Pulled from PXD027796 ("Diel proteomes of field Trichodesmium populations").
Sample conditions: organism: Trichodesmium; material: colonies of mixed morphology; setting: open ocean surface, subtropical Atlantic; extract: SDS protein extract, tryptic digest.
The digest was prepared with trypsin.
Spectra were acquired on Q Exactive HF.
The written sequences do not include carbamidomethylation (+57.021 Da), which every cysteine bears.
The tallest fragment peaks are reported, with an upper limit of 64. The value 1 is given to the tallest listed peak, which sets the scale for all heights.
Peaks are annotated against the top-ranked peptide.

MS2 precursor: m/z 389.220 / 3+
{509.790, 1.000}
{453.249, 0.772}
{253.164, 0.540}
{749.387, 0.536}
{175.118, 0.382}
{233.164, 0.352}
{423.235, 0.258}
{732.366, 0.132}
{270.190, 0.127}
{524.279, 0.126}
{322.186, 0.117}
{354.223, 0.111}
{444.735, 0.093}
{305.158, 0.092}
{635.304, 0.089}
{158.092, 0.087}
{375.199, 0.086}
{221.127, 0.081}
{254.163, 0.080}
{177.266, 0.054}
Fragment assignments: y1 +R = 175.12 | y2 +F = 322.19 | y3 +T = 423.24 | y4 +T = 524.28 | y6 +PQ = 749.39 | y6++ = 375.20 | y7++ +R = 453.25 | y8++ +I = 509.79 | y1-NH3 = 158.09 | y2-NH3 = 305.16 | y6-NH3 = 732.37 | y7-NH3++ = 444.74 | a2 = 233.16 | int IR = 270.19
Possible peptides:
- FIRPQTTFR (prob. 0.99)
PTMs: none; Share of listed intensity explained: 81%; Backbone bonds with an ion: 7 of 8